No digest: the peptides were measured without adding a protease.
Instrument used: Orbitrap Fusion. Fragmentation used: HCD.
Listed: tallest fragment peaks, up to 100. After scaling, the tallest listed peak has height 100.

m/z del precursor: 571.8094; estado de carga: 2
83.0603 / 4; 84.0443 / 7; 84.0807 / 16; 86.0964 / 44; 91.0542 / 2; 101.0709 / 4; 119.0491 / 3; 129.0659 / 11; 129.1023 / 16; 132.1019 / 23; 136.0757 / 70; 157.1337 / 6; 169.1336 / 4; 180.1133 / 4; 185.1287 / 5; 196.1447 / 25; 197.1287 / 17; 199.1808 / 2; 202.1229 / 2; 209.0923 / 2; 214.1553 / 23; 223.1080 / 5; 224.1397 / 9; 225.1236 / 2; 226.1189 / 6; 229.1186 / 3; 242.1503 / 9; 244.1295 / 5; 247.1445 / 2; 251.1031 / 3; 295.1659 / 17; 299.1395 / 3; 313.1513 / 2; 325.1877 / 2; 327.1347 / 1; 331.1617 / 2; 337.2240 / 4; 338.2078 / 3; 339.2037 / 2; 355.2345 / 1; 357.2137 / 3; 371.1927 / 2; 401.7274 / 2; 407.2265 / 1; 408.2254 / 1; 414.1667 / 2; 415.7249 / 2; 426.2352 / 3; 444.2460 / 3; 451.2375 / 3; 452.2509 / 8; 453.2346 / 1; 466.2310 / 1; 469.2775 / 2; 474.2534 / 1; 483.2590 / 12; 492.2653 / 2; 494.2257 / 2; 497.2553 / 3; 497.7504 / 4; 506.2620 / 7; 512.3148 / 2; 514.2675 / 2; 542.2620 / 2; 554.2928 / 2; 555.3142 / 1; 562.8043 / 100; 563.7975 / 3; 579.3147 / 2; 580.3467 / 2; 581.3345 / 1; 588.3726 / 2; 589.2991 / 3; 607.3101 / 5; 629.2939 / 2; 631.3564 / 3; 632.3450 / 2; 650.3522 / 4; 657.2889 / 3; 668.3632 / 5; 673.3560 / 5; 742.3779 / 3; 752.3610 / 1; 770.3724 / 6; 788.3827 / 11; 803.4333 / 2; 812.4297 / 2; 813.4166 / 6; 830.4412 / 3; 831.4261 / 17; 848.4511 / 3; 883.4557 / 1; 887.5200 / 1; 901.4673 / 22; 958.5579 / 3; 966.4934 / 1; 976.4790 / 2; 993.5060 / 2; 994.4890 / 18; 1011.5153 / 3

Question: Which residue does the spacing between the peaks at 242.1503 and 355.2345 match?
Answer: Measured gap 113.0842 versus residue mass 113.0841: a match to leucine or isoleucine (L/I).

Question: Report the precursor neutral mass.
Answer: Mass (neutral) 1141.604 Da, computed as (m/z − 1.00728) × 2.

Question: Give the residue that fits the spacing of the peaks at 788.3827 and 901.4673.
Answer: Observed difference: 113.0846. Matching residue: leucine or isoleucine (L/I). Residue mass: 113.0841.

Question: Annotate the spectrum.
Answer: y1 +L at 132.1019; y2 +Y at 295.1659; y5 +KSY at 673.3560; y6 +D at 788.3827; y7 +L at 901.4673; y7++ at 451.2375; b2 +QI at 242.1503; b3 +L at 355.2345; b7 at 848.4511; b8 +Y at 1011.5153; b8++ at 506.2620; y6-H2O at 770.3724; y7-H2O at 883.4557; b2-H2O at 224.1397; b2-NH3 at 225.1236; b3-H2O at 337.2240; b3-NH3 at 338.2078; b4-H2O at 452.2509; b4-NH3 at 453.2346; b5-H2O at 580.3467; b5-NH3 at 581.3345; b6-NH3 at 668.3632; b7-H2O at 830.4412; b7-NH3 at 831.4261; b7-H2O++ at 415.7249; b8-H2O at 993.5060; b8-NH3 at 994.4890; b8-H2O++ at 497.2553; b8-NH3++ at 497.7504; a1 at 101.0709; a2 at 214.1553; p-H2O++ at 562.8043; internal SY-CO at 223.1080; internal LD at 229.1186; internal DK at 244.1295; internal SY at 251.1031; internal YY-CO at 299.1395; internal DKS-H2O at 313.1513; internal YY at 327.1347; internal DKS at 331.1617; internal LDK at 357.2137; internal SYY at 414.1667; internal LDKS at 444.2460; internal DKSY at 494.2257; internal KSYY at 542.2620; Q-NH3 immonium at 84.0443; K-NH3 immonium at 84.0807; L/I immonium at 86.0964; Y immonium at 136.0757

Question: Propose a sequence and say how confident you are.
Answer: QILDKSYYL
Posterior probability: 0.99
Probably mixed in: ALADAILINKT [z=2] - b2 at 185.1287; b4 at 371.1927; b6 at 555.3142; y5 at 588.3726; y8 at 887.5200; y9 at 958.5579